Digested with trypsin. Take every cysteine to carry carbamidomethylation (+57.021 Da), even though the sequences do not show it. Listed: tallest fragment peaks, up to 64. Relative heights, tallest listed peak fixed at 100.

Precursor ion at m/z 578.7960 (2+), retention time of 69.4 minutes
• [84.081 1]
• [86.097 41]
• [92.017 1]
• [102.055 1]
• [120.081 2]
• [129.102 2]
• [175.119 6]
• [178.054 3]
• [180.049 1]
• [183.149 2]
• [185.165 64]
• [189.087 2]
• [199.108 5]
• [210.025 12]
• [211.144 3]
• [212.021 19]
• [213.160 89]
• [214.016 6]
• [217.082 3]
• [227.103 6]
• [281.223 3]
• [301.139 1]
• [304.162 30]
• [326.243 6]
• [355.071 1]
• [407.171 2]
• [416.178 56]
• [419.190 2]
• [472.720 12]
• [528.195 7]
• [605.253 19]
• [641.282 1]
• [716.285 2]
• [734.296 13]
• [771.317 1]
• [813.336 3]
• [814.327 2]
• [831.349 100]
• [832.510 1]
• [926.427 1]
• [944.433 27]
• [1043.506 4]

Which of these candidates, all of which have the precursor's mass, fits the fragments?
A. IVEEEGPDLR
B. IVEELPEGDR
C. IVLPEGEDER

IVLPEGEDER (C).

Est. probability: 99%
Peak annotations: 86.097 [imm(L/I)] | 102.055 [imm(E)] | 175.119 [y1] | 183.149 [int LP-CO] | 185.165 [a2] | 199.108 [int PE-CO] | 211.144 [int LP] | 213.160 [b2] | 227.103 [int PE] | 304.162 [y2] | 326.243 [b3] | 407.171 [y7-H2O^2] | 416.178 [y7^2] | 419.190 [y3] | 472.720 [y8^2] | 528.195 [int PEGED] | 605.253 [y5] | 716.285 [y6-H2O] | 734.296 [y6] | 813.336 [y7-H2O] | 814.327 [y7-NH3] | 831.349 [y7] | 926.427 [y8-H2O] | 944.433 [y8] | 1043.506 [y9]